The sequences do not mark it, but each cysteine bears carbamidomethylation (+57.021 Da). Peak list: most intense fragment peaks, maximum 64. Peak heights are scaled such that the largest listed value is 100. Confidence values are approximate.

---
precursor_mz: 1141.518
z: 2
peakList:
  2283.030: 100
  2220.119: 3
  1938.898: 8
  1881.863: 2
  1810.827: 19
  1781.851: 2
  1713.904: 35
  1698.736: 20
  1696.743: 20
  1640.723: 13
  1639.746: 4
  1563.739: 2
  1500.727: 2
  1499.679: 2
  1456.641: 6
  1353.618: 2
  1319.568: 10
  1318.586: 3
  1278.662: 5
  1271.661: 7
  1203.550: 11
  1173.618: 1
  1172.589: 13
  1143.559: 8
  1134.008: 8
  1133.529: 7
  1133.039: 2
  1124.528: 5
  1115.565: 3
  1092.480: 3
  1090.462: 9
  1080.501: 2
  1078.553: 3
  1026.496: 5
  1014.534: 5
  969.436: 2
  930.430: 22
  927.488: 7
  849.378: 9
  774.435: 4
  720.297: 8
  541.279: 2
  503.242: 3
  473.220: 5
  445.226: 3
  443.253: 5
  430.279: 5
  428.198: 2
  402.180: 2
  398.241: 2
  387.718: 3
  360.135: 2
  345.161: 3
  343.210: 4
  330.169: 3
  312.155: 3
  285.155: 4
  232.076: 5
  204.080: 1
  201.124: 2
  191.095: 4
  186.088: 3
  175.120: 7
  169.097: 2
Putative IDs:
- CALGALGPSHDLCPIGCCPAR: 99%
Modifications: only the fixed ones
Formula: C93H152N30O29S4
Theoretical neutral mass: 2281.0224 Da
Matched intensity: 24%
Backbone bonds with an ion: 13 of 20
Source protein: Coproporphyrin III ferrochelatase (hemH, A0ABY3YYA2)
Position in protein: 353-373
Residues whose order the peaks leave open: C1-A2, G7-H10, P14-I15, G16-C17, P19-A20
Fragment assignments: 175.120 -> y1 +R | 343.210 -> y3 +PA | 503.242 -> y4 +C | 720.297 -> y6 +GC | 930.430 -> y8 +PI | 1090.462 -> y9 +C | 1203.550 -> y10 +L | 1318.586 -> y11 +D | 1696.743 -> y15 | 969.436 -> y18^2 +GAL | 232.076 -> b2 +CA | 345.161 -> b3 +L | 402.180 -> b4 +G | 473.220 -> b5 +A | 204.080 -> a2 | 445.226 -> a5 | 428.198 -> internal CPIG

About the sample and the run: Sample source (organism): Streptomyces rimosus subsp. rimosus. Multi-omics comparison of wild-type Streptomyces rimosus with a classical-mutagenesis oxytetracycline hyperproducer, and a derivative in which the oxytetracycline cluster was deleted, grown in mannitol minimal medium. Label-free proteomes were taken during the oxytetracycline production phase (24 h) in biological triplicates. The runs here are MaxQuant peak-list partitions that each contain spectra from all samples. Recorded for this sample: material: cells. Proteolysis was carried out with trypsin. Tandem mass spectra were obtained on Q Exactive HF. These are deconvoluted peaks, so an ion of higher charge, the precursor included, can appear at its 1+ m/z.